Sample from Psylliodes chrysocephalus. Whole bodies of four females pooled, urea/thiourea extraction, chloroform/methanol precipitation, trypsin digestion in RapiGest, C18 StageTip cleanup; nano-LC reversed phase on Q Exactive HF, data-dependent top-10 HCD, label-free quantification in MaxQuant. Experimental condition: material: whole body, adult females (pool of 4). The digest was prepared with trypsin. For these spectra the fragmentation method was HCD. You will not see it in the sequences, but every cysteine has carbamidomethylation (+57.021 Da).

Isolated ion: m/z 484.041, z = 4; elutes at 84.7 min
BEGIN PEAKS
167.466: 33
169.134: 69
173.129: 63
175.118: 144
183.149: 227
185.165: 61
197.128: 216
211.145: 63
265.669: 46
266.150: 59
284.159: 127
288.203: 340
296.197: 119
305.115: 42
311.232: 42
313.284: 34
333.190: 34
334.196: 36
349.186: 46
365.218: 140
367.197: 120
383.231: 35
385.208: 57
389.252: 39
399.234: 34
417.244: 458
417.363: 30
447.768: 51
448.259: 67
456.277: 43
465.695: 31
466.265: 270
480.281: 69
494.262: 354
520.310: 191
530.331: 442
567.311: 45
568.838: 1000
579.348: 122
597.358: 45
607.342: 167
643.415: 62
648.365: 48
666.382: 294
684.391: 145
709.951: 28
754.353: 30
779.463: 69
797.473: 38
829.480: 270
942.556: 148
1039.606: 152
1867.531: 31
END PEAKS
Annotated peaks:
169.13  a2
175.12  y1
183.15  IP-CO internal
197.13  b2
211.15  IP internal
265.67  y4²⁺
266.15  PVS-H2O internal
284.16  PVS internal
288.20  y2
296.20  b3
365.22  b4-H2O
383.23  b4
385.21  PVST internal
399.23  y3-H2O
417.24  y3
466.27  b5-H2O
494.26  PPLGE internal
520.31  y9²⁺
530.33  y4
568.84  y10²⁺
579.35  b6-H2O
597.36  b6
607.34  PPLGEI internal
643.42  y5
666.38  b7-H2O
684.39  b7
779.46  b8-H2O
797.47  b8
829.48  y7
942.56  y8
1039.61  y9
Proposed sequence: VPVSTISIPPLGEILELR
Confidence: confident, 99%
Calculated mass: 1932.1296 Da
Intensity explained: 85%
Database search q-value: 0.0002
Species: Psylliodes chrysocephalus
Precursor neutral mass: 1932.135 Da
Stretches of unproven order: V1-P2, T5-I6, G12-E13